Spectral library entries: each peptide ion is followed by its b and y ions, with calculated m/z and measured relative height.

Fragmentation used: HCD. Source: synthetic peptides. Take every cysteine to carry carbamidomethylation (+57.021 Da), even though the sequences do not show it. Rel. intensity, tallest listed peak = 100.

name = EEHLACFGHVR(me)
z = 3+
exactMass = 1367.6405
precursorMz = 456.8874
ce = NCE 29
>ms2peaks
[482.283,100] = y4, [430.713,61] = y7^2, [629.352,57] = y5, [425.262,48] = y3, [395.195,44] = y6^2, [213.135,38] = y3^2, [288.203,38] = y2, [487.255,38] = y8^2
[860.420,30] = y7, [189.135,28] = y1, [555.785,28] = y9^2, [789.382,24] = y6, [396.151,23] = b3, [241.645,22] = y4^2, [315.180,15] = y5^2, [580.273,15] = b5
[740.303,13] = b6, [509.235,8] = b4, [973.504,8] = y8, [259.092,1] = b2, [370.655,1] = b6^2

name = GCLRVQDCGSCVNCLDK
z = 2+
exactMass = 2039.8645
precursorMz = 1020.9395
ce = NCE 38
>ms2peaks
[829.398,100] = b7, [262.140,62] = y2, [535.254,39] = y4, [649.297,37] = y5, [147.113,35] = y1, [487.245,32] = b4, [714.372,31] = b6, [1133.483,27] = b10
[375.224,26] = y3, [1293.513,24] = b11, [218.059,22] = b2, [1046.451,17] = b9, [1506.625,16] = b13, [586.313,12] = b5, [989.429,12] = b8, [1392.582,11] = b12
[567.245,9] = b10^2, [495.218,8] = b8^2, [523.729,5] = b9^2, [647.260,5] = b11^2, [748.366,5] = y6, [1212.481,4] = y10, [331.143,3] = b3, [833.831,3] = b14^2

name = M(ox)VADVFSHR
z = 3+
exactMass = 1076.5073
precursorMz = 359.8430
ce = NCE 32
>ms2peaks
[399.210,100] = y3, [175.119,71] = y1, [546.278,53] = y4, [312.178,27] = y2, [645.347,15] = y5, [433.175,10] = b4, [156.593,9] = y2^2, [273.643,9] = y4^2
[760.374,9] = y6, [200.109,7] = y3^2, [247.111,7] = b2, [318.148,5] = b3, [323.177,3] = y5^2, [831.411,3] = y7, [380.690,2] = y6^2